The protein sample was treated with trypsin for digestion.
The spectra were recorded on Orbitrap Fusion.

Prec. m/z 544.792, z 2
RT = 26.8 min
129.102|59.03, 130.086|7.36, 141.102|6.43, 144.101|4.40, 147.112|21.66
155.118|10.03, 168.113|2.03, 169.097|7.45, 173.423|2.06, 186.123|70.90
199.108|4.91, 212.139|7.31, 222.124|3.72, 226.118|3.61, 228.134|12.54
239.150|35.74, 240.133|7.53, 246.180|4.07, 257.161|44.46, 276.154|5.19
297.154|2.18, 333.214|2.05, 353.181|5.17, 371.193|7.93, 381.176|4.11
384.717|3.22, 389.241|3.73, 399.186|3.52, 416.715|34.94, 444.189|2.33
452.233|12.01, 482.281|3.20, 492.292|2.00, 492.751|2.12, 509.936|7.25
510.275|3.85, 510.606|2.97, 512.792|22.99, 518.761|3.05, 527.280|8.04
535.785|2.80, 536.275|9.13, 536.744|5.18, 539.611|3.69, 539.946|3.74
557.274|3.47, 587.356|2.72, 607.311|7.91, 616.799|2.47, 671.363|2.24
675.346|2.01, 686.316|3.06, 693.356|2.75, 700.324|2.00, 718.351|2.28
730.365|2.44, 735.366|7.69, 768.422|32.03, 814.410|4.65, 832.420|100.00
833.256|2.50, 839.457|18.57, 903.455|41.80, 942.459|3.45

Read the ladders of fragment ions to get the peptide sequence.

The 2+ precursor at m/z 544.792 corresponds to a neutral mass of 1087.569 Da.

For the y series, read from the C-terminus and start from water plus a proton (19.018):
y1 147.112: +128.094 = K
y2 276.154: +129.042 = E
y3 389.241: +113.087 = L/I
y4 536.275: +147.034 = M(+15.99)
y5 607.311: +71.036 = A
y6 735.366: +128.055 = Q
y7 832.420: +97.054 = P
y8 903.455: +71.035 = A
MH+ - last y ion: 185.12 = a gap, perhaps G + K

b ladder from the N-terminus, baseline proton = 1.007:
b2 186.123: +185.116 = a gap, perhaps G + K
b3 257.161: +71.038 = A
b? 942.459: +685.298 = a gap, not read here
How far from the last b ion to MH+ minus water? 128.11 = K

What the steps support is {185.116}APQAM[Oxidation]LEK; they leave the rest open. Any L could be I.

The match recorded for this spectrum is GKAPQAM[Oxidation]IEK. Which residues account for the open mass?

The gap of 185.116 is GK, calculated 185.116.
The peptide's calculated mass is 1087.570 Da.

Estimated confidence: 0.99
Ion assignments:
129.102  y1-H2O
130.086  y1-NH3
147.112  y1
168.113  b2-H2O
169.097  b2-NH3
186.123  b2
226.118  int PQ
239.150  b3-H2O
240.133  b3-NH3
257.161  b3
276.154  y2
297.154  int APQ
384.717  y7-CH4SO++
389.241  y3
416.715  y7++
444.189  int PQAM[Oxidation]
452.233  y8++
512.792  precursor-CH4SO++
535.785  precursor-H2O++
536.275  y4
557.274  int PQAM[Oxidation]I
607.311  y5
686.316  int PQAM[Oxidation]IE
718.351  y6-NH3
735.366  y6
768.422  y7-CH4SO
814.410  y7-H2O
832.420  y7
839.457  y8-CH4SO
903.455  y8
942.459  b9